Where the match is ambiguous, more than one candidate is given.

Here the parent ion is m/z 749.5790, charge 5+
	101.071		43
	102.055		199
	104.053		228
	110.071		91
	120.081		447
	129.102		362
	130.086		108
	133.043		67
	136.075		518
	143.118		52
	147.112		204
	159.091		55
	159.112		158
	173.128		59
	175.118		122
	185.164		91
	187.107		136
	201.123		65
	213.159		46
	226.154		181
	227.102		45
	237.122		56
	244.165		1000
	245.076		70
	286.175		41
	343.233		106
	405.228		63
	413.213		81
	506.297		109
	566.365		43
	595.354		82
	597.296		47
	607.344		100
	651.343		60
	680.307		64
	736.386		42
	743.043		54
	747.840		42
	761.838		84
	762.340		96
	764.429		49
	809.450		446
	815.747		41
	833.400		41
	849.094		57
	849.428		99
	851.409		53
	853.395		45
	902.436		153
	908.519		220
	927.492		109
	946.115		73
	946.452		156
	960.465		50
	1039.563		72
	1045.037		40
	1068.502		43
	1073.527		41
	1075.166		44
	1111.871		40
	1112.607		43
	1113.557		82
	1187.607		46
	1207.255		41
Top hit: LVRPEVDVMC(cam)TAFHDNEETFLKK(cam)YLYEIAR
Estimated confidence: 35%
Observed mass: 3742.859 Da
Assignments: y1 175.118; y5 651.343; y6 764.429; y7 927.492; y8 1112.607; y16++ 1045.037; y17++ 1113.557; y20+++ 849.094; y21+++ 902.436; y22+++ 946.115; b2 213.159; b5 595.354; b7 809.450; b7++ 405.228; b8 908.519; b9 1039.563; a2 185.164; int PE 227.102; imm. E 102.055; imm. M 104.053; imm. H 110.071; imm. F 120.081; imm. C(cam) 133.043; imm. Y 136.075; y20+++ isotope 849.428; y22+++ isotope 946.452

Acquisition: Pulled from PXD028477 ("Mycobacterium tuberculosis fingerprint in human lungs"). The study covers Homo sapiens and Mycobacterium tuberculosis H37Rv. Conditions of this sample: material: exhaled breath condensate; extract: total protein, trypsin digest. Digested with trypsin. The peptides were measured on Q Exactive HF-X.